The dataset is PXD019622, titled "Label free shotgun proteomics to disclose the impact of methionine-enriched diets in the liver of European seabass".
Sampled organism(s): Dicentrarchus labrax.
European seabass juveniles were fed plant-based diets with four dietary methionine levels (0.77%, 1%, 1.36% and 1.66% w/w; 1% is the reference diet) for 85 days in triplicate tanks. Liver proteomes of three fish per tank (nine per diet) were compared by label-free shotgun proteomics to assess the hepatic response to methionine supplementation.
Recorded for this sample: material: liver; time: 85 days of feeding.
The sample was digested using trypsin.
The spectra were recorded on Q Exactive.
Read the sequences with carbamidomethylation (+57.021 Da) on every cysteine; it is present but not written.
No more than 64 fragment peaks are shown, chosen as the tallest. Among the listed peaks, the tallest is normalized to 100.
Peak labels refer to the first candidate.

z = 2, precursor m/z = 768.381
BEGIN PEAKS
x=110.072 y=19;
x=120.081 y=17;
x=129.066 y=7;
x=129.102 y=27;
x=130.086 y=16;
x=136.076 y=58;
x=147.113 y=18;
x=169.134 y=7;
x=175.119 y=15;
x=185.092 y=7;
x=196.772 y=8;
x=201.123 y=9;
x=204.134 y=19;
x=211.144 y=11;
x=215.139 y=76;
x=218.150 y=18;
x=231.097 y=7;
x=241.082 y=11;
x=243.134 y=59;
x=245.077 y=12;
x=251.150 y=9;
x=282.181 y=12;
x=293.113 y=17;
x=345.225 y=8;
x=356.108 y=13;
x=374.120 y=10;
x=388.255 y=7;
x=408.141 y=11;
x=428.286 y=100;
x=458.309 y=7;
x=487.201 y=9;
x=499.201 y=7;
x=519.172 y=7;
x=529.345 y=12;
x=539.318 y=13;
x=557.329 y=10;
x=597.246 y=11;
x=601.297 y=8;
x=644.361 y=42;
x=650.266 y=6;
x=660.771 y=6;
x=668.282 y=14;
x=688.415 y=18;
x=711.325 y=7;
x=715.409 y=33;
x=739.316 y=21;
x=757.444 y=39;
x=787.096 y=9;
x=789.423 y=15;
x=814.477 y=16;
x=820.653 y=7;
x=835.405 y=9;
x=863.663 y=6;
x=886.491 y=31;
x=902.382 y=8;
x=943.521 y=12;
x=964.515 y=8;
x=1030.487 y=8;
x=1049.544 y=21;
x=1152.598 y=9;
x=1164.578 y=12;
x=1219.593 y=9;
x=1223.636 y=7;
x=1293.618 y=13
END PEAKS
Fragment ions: 147.113 (y1 +K) | 218.150 (y2 +A) | 428.286 (y4 +PL) | 557.329 (y5 +E) | 644.361 (y6 +S) | 757.444 (y7 +L) | 886.491 (y8 +E) | 1049.544 (y9 +Y) | 1164.578 (y10 +D) | 1293.618 (y11 +E) | 243.134 (b2 +LE) | 487.201 (b4 +ED) | 650.266 (b5 +Y) | 129.102 (y1-H2O) | 130.086 (y1-NH3) | 201.123 (y2-NH3) | 539.318 (y5-H2O) | 215.139 (a2) | 211.144 (internal-PL) | 245.077 (internal-ED) | 282.181 (internal-PLA) | 293.113 (internal-YE) | 356.108 (internal-EED-H2O) | 374.120 (internal-EED) | 408.141 (internal-EDY) | 136.076 (imm. Y)
Ranking:
1. LEEDYELSEPLAK [confident, 99%]
Modifications: none; Formula: C68H106N14O26; Theoretical neutral mass: 1534.7403 Da; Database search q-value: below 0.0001; Source protein: Serpin peptidase inhibitor, clade B (ovalbumin), member 1 (serpinb1, A0A8C4NLN7); Protein's organism: Dicentrarchus labrax; Precursor neutral mass: 1534.747 Da; Stretches of unproven order: L1-E2, P10-L11